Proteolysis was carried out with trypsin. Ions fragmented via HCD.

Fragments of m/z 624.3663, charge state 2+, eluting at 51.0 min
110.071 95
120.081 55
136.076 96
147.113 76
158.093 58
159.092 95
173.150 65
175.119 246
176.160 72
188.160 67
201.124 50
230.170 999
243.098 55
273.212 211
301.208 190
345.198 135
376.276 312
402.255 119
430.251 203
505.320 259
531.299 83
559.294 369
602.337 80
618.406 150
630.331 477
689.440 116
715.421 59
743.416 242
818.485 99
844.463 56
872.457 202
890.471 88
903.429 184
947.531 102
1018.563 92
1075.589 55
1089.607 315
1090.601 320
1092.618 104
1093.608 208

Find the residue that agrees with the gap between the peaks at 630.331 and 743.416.
A difference of 113.085 is observed; it matches leucine or isoleucine (L/I), residue mass 113.084.

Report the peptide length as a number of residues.
Its length is 7 residues.

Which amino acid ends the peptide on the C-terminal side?
The residue is lysine (K).

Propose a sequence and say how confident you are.
  [+229.1629]-AEEAIEK[+229.1629] | 95%

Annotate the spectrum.
whole tag 230.170; a1 273.212; b1 301.208; y1 376.276; a2 402.255; b2 430.251; y2 505.320; a3 531.299; b3 559.294; a4 602.337; y3 618.406; b4 630.331; y4 689.440; a5 715.421; b5 743.416; y5 818.485; a6 844.463; b6 872.457; y6 947.531

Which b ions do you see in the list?
b1, b2, b3, b4, b5 and b6.

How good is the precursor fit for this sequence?
Against the calculated m/z of 624.3660, the error is +0.5 ppm.

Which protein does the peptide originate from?
RE28913p (anon2A5, Q9VES8), residues 31 to 37 (shared; other genes: 2).